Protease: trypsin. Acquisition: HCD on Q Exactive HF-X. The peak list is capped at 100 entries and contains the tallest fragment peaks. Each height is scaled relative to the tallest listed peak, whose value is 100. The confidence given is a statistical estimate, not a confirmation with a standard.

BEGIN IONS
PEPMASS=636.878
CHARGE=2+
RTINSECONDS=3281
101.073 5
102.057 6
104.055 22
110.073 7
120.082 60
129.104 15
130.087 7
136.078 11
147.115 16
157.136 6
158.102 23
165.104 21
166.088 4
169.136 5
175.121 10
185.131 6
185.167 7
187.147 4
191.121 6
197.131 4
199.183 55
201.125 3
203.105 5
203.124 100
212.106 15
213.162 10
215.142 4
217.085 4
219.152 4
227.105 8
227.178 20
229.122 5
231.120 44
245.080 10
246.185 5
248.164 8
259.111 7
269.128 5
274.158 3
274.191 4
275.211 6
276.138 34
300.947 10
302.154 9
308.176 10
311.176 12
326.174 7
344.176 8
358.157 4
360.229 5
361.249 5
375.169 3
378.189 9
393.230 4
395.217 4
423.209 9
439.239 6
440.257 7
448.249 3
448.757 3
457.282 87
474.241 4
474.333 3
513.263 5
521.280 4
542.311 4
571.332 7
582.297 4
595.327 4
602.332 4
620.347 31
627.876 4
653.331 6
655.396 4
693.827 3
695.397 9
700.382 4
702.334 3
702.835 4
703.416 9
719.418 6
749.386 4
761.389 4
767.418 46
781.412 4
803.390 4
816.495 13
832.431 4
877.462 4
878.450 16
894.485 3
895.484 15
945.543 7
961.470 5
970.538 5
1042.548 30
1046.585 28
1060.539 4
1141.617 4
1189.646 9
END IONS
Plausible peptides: {"LLTELNDIITK": "90%"}
PTMs: none; Theoretical neutral mass: 1271.7337 Da; Measured neutral mass: 1271.741 Da
Marked peaks: a2 at 199.183, y9 at 1046.585, b2 at 227.178, y1 at 147.115, y1-H2O at 129.104, b8-NH3 at 895.484, y7 at 816.495, y2 at 248.164, y1-NH3 at 130.087, y8 at 945.543, y10-H2O++ at 571.332, Imm-E at 102.057, y3 at 361.249, precursor-H2O++ at 627.876, b7-H2O at 781.412, y4 at 474.333